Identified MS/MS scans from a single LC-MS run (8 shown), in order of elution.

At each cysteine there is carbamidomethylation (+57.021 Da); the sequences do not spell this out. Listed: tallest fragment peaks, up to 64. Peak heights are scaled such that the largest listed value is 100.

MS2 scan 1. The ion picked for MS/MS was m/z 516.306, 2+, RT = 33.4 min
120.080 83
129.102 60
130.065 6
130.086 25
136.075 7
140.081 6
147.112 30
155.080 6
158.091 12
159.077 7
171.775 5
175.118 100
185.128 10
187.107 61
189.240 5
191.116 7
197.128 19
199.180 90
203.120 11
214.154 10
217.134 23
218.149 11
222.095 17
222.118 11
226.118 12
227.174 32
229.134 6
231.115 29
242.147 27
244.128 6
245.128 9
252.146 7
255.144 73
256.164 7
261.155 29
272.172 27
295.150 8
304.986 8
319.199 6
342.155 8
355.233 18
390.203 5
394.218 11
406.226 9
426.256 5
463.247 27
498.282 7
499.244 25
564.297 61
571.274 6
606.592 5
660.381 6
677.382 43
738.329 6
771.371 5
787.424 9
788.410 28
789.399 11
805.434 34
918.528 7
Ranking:
#1 ILQITGSTAK, 99%
Matched intensity: 40%
Cleavages seen: 9 of 9
Species: Mus musculus
Residues whose order the peaks leave open: none
Identified fragments:
  147.112 y_1 +K
  218.149 y_2 +A
  319.199 y_3 +T
  406.226 y_4 +S
  463.247 y_5 +G
  564.297 y_6 +T
  677.382 y_7 +I
  805.434 y_8 +Q
  918.528 y_9 +L
  227.174 b_2 +IL
  355.233 b_3 +Q
  129.102 y_1-H2O
  130.086 y_1-NH3
  787.424 y_8-H2O
  788.410 y_8-NH3
  394.218 y_8-H2O^2
  199.180 a_2

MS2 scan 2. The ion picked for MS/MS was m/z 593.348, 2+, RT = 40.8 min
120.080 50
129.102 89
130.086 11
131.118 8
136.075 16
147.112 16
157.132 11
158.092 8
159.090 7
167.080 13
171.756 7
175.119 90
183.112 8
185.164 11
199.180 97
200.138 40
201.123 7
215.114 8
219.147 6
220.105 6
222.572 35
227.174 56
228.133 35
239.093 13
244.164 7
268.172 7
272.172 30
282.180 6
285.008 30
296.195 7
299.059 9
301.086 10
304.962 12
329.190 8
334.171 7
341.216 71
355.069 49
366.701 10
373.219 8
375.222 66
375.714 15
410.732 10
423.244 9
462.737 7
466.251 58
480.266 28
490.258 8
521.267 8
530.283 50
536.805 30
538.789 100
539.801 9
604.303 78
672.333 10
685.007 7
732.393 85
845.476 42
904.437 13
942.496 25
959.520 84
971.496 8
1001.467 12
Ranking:
#1 LLNLKNDSLR, 99%
Matched intensity: 48%
Cleavages seen: 7 of 9
Species: Mus musculus
Residues whose order the peaks leave open: D7-L9
Identified fragments:
  175.119 y_1 +R
  490.258 y_4 +DSL
  604.303 y_5 +N
  732.393 y_6 +K
  366.701 y_6^2
  845.476 y_7 +L
  423.244 y_7^2
  959.520 y_8 +N
  480.266 y_8^2
  536.805 y_9^2 +L
  227.174 b_2 +LL
  341.216 b_3 +N
  158.092 y_1-NH3
  942.496 y_8-NH3
  199.180 a_2
  183.112 internal-SL-H2O
  200.138 internal-LN-CO
  201.123 internal-SL
  228.133 internal-LN

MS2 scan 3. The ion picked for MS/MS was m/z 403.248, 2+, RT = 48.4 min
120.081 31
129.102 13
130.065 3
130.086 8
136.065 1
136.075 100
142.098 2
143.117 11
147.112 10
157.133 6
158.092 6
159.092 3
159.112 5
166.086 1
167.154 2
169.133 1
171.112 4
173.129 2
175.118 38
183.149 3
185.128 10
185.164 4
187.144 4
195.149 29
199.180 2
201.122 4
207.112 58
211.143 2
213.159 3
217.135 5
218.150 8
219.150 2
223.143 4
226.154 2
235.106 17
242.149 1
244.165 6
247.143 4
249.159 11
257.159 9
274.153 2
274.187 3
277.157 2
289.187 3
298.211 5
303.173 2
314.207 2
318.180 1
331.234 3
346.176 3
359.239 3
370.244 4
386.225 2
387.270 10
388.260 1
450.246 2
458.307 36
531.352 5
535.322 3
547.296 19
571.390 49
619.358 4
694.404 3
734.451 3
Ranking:
#1 AYLALVR, 99%
Matched intensity: 59%
Cleavages seen: 6 of 6
Residues whose order the peaks leave open: none
Identified fragments:
  175.118 y_1 +R
  274.187 y_2 +V
  387.270 y_3 +L
  458.307 y_4 +A
  571.390 y_5 +L
  734.451 y_6 +Y
  235.106 b_2 +AY
  158.092 y_1-NH3
  257.159 y_2-NH3
  370.244 y_3-NH3
  207.112 a_2
  157.133 internal-LA-CO
  185.128 internal-LA
  185.164 internal-LV-CO
  213.159 internal-LV
  298.211 internal-LAL
  136.075 Y immonium

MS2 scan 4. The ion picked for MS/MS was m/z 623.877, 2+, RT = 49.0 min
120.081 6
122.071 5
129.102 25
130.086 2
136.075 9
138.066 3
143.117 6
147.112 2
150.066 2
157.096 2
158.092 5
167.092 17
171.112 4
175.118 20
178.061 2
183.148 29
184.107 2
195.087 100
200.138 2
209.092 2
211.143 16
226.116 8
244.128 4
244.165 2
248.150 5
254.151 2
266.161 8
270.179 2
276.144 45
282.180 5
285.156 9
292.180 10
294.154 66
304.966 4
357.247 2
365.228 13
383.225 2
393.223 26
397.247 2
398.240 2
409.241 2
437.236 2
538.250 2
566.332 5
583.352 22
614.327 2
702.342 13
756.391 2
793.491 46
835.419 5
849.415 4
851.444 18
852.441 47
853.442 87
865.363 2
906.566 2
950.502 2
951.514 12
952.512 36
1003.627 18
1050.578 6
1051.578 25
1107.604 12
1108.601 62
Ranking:
#1 DKPLPIPPTLR, 95%
Matched intensity: 16%
Cleavages seen: 5 of 10
Species: Mus musculus
Residues whose order the peaks leave open: D1-K2, P5-I6, P7-L10
Identified fragments:
  175.118 y_1 +R
  583.352 y_5
  292.180 y_5^2
  793.491 y_7 +PI
  397.247 y_7^2
  906.566 y_8 +L
  1003.627 y_9 +P
  244.128 b_2 +DK
  158.092 y_1-NH3
  566.332 y_5-NH3
  226.116 b_2-H2O
  437.236 b_4-NH3
Likely co-fragmented peptide: HGVVPLATYMR, 2+, precursor 622.33. Ions: b_2 195.087, b_3 294.154, b_4 393.223, y_7 851.444, y_8 950.502

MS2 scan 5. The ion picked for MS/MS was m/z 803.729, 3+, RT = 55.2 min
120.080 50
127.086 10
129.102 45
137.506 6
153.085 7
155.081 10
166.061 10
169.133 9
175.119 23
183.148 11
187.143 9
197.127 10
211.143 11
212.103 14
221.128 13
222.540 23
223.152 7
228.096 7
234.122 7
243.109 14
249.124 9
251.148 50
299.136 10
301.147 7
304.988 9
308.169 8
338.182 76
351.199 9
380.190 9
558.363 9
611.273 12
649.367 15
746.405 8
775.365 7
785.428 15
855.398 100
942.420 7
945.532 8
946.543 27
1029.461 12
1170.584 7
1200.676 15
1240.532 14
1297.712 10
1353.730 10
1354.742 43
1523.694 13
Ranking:
#1 FTNQGPIKPVSPNSSPFGTDYR, 90%
Matched intensity: 40%
Cleavages seen: 8 of 21
Species: Mus musculus
Residues whose order the peaks leave open: F1-T2, N3-K8, P9-N13, P16-F17, G18-D20
Identified fragments:
  175.119 y_1 +R
  338.182 y_2 +Y
  611.273 y_5 +GTD
  855.398 y_7 +PF
  942.420 y_8 +S
  1029.461 y_9 +S
  1523.694 y_14
  249.124 b_2 +FT
  221.128 a_2
  299.136 internal-SPN
  120.080 F immonium

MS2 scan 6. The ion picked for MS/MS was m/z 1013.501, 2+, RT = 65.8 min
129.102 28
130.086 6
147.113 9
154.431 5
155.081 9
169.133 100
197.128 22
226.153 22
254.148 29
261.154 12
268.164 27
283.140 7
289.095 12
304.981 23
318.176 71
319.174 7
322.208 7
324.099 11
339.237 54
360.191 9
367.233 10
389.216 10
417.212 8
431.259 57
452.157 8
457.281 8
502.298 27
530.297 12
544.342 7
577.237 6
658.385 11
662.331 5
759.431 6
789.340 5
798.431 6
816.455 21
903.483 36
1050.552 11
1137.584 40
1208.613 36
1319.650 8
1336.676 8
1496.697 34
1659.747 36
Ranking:
#1 LGPVYCQASFSGTNIIGNK, 99%
Matched intensity: 83%
Cleavages seen: 16 of 18
Species: Mus musculus
Residues whose order the peaks leave open: L1-P3
Identified fragments:
  147.113 y_1 +K
  261.154 y_2 +N
  318.176 y_3 +G
  431.259 y_4 +I
  544.342 y_5 +I
  658.385 y_6 +N
  759.431 y_7 +T
  816.455 y_8 +G
  903.483 y_9 +S
  1050.552 y_10 +F
  1137.584 y_11 +S
  1208.613 y_12 +A
  1336.676 y_13 +Q
  1496.697 y_14 +C
  268.164 b_3 +LGP
  367.233 b_4 +V
  530.297 b_5 +Y
  129.102 y_1-H2O
  130.086 y_1-NH3
  1319.650 y_13-NH3
  339.237 a_4
  502.298 a_5
  155.081 internal-GP
  169.133 internal-PV-CO
  197.128 internal-PV
  254.148 internal-GPV
  289.095 internal-CQ
  324.099 internal-YC
  360.191 internal-PVY
  417.212 internal-GPVY
  452.157 internal-YCQ

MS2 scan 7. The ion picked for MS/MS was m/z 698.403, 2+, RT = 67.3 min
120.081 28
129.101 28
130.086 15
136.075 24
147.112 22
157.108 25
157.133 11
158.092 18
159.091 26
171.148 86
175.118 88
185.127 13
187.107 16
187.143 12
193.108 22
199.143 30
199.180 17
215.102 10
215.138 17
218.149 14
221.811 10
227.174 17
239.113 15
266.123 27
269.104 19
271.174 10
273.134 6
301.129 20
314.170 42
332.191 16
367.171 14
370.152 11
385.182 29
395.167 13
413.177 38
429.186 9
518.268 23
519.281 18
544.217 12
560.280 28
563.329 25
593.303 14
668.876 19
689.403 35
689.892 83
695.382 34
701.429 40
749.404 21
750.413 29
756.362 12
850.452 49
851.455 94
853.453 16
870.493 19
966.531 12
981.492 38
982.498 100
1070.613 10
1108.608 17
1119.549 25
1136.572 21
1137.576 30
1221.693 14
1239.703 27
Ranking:
#1 RPVNLDSALAALR, 99%
Matched intensity: 26%
Cleavages seen: 6 of 12
Species: Mus musculus
Residues whose order the peaks leave open: P2-D6, S7-A8
Identified fragments:
  175.118 y_1 +R
  701.429 y_7
  1239.703 y_12
  695.382 b_6
  853.453 b_8 +SA
  966.531 b_9 +L
  1108.608 b_11 +AA
  1221.693 b_12 +L
  157.108 y_1-H2O
  158.092 y_1-NH3
  271.174 y_2-NH3
  563.329 b_5-NH3
  689.403 prec-H2O^2
  689.892 prec-NH3^2
Likely co-fragmented peptide: VVDVIGAHYPGTYTVWNAK, 3+, precursor 697.36. Ions: y_1 147.112, b_2 199.143, y_2 218.149, b_3 314.170, y_3 332.191, y_4 518.268, y_8 982.498, y_10 1136.572

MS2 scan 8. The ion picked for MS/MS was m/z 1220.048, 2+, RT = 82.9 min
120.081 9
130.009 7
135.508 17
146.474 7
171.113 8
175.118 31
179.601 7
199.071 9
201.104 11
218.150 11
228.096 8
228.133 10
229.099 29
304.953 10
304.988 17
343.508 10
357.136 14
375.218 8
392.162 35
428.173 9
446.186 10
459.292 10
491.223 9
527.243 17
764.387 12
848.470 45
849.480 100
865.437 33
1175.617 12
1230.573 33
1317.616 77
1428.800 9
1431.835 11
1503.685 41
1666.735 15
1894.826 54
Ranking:
#1 VATGSEPMYWSSFMTSSMQLAK, 90%
Matched intensity: 52%
Cleavages seen: 10 of 21
Species: Mus musculus
Residues whose order the peaks leave open: V1-A2, T3-E6, P7-M8, S12-M14, S16-M18, Q19-L20, A21-K22
Identified fragments:
  218.150 y_2 +AK
  459.292 y_4 +QL
  764.387 y_7 +SSM
  865.437 y_8 +T
  1230.573 y_11 +SFM
  1317.616 y_12 +S
  1503.685 y_13 +W
  1666.735 y_14 +Y
  1894.826 y_16 +PM
  171.113 b_2 +VA
  527.243 b_6-H2O
  201.104 internal-PM-CO
  229.099 internal-PM
  392.162 internal-PMY
  120.081 F immonium

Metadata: The sample under study is from Mus musculus. The sample: material: male germ cells; fraction: fraction 5. The protease used was trypsin. Instrument: Q Exactive HF, HCD.